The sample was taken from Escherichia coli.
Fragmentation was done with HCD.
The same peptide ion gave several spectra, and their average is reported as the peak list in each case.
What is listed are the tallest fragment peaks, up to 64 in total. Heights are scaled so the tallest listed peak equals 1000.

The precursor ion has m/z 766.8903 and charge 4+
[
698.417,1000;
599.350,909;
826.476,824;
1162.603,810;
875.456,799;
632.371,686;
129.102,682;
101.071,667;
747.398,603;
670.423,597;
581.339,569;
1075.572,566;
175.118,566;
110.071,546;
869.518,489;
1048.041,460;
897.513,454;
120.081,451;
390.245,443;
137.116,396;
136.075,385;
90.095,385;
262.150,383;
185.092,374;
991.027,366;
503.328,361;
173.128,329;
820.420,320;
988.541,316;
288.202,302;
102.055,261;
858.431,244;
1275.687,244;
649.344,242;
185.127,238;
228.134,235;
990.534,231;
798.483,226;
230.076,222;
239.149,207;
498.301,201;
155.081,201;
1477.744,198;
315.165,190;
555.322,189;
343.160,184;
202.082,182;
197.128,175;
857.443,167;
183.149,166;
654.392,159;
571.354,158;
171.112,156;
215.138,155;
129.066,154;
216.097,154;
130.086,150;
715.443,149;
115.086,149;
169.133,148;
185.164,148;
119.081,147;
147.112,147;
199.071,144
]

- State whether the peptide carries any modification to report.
  No modifications to list.

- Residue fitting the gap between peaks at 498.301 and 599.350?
  The observed gap, 101.049, agrees with the residue mass of threonine (T), 101.048.

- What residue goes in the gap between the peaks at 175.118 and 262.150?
  Here the gap is 87.032, a match for serine (S) with its residue mass of 87.032.

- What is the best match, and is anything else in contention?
  #1 VRELTVQATTGTNSESDLSSIQDEIKSR, probability 99%

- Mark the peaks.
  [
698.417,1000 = b6;
599.350,909 = b5;
826.476,824 = b7;
1162.603,810 = y10;
875.456,799 = y7;
632.371,686 = y5;
129.102,682 = ?;
101.071,667 = imm(Q);
747.398,603 = y6;
670.423,597 = a6;
581.339,569 = b5-H2O;
1075.572,566 = y9;
175.118,566 = y1;
110.071,546 = ?;
869.518,489 = a8;
1048.041,460 = ?;
897.513,454 = b8;
120.081,451 = b2-NH3 2+;
390.245,443 = y3;
137.116,396 = ?;
136.075,385 = ?;
90.095,385 = ?;
262.150,383 = y2;
185.092,374 = ?;
991.027,366 = ?;
503.328,361 = y4;
173.128,329 = ?;
820.420,320 = ?;
988.541,316 = y8;
288.202,302 = ?;
102.055,261 = imm(E);
858.431,244 = y7-NH3;
1275.687,244 = y11;
649.344,242 = ?;
185.127,238 = ?;
228.134,235 = internal-VQ;
990.534,231 = ?;
798.483,226 = a7;
230.076,222 = ?;
239.149,207 = b2-NH3;
498.301,201 = b4;
155.081,201 = ?;
1477.744,198 = y13;
315.165,190 = ?;
555.322,189 = ?;
343.160,184 = ?;
202.082,182 = internal-NS;
197.128,175 = internal-LT-H2O;
857.443,167 = y7-H2O;
183.149,166 = ?;
654.392,159 = ?;
571.354,158 = a5;
171.112,156 = ?;
215.138,155 = internal-LT;
129.066,154 = ?;
216.097,154 = internal-TN;
130.086,150 = ?;
715.443,149 = ?;
115.086,149 = ?;
169.133,148 = ?;
185.164,148 = ?;
119.081,147 = ?;
147.112,147 = ?;
199.071,144 = ?
]

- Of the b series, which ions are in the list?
  b4, b5, b6, b7 and b8.